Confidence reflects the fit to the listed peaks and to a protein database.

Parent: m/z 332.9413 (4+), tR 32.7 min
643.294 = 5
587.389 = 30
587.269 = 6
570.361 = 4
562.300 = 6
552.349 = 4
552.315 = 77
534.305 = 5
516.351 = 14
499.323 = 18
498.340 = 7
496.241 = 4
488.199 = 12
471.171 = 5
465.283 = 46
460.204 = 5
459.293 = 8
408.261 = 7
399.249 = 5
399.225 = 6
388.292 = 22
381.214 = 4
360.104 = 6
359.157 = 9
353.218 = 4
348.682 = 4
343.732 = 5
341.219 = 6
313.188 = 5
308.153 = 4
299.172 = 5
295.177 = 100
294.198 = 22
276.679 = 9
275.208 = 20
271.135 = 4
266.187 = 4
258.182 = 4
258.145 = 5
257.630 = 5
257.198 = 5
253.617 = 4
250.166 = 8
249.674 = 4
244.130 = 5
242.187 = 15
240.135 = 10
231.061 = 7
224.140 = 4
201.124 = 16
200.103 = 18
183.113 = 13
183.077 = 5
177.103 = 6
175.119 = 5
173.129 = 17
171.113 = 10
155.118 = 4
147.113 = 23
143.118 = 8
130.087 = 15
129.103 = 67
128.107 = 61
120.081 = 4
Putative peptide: (+42.01)-LKDDEVAQLKK, probability 99%
Modifications: acetylation on the N-terminus; Elemental formula: C58H101N15O20; Theoretical neutral mass: 1327.7347 Da; Precursor error: +1.0 ppm; Intensity explained: 46%; Cleavages seen: 8 of 10; Precursor neutral mass: 1327.736 Da
Fragment ions:
643.294 = 5 (b_5)
587.389 = 30 (y_5)
587.269 = 6 (none)
570.361 = 4 (y_5-NH3)
562.300 = 6 (none)
552.349 = 4 (none)
552.315 = 77 (none)
534.305 = 5 (none)
516.351 = 14 (y_4)
499.323 = 18 (y_4-NH3)
498.340 = 7 (y_4-H2O)
496.241 = 4 (b_4-H2O)
488.199 = 12 (internal KDDE)
471.171 = 5 (none)
465.283 = 46 (none)
460.204 = 5 (none)
459.293 = 8 (none)
408.261 = 7 (none)
399.249 = 5 (y_7-H2O++)
399.225 = 6 (b_3)
388.292 = 22 (y_3)
381.214 = 4 (b_3-H2O)
360.104 = 6 (internal DDE)
359.157 = 9 (internal KDD)
353.218 = 4 (none)
348.682 = 4 (none)
343.732 = 5 (y_6++)
341.219 = 6 (none)
313.188 = 5 (internal AQL)
308.153 = 4 (none)
299.172 = 5 (internal VAQ)
295.177 = 100 (none)
294.198 = 22 (y_5++)
276.679 = 9 (none)
275.208 = 20 (y_2)
271.135 = 4 (none)
266.187 = 4 (b_2-H2O)
258.182 = 4 (y_2-NH3)
258.145 = 5 (none)
257.630 = 5 (b_4++)
257.198 = 5 (y_2-H2O)
253.617 = 4 (none)
250.166 = 8 (y_4-NH3++)
249.674 = 4 (none)
244.130 = 5 (none)
242.187 = 15 (none)
240.135 = 10 (none)
231.061 = 7 (none)
224.140 = 4 (none)
201.124 = 16 (none)
200.103 = 18 (none)
183.113 = 13 (none)
183.077 = 5 (none)
177.103 = 6 (none)
175.119 = 5 (none)
173.129 = 17 (none)
171.113 = 10 (none)
155.118 = 4 (none)
147.113 = 23 (y_1)
143.118 = 8 (none)
130.087 = 15 (y_1-NH3)
129.103 = 67 (y_1-H2O)
128.107 = 61 (a_1)
120.081 = 4 (none)

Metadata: The sample analysed here came from Homo sapiens. Experimental condition: clinical group: histologically normal; time: adult; material: spinal cord; extract: SDS-PAGE gel protein fractionation; method: gel fractionation, LTQ Orbitrap Elite; fraction: 18. Enzymatic digestion was performed using trypsin. Fragmentation was carried out by HCD.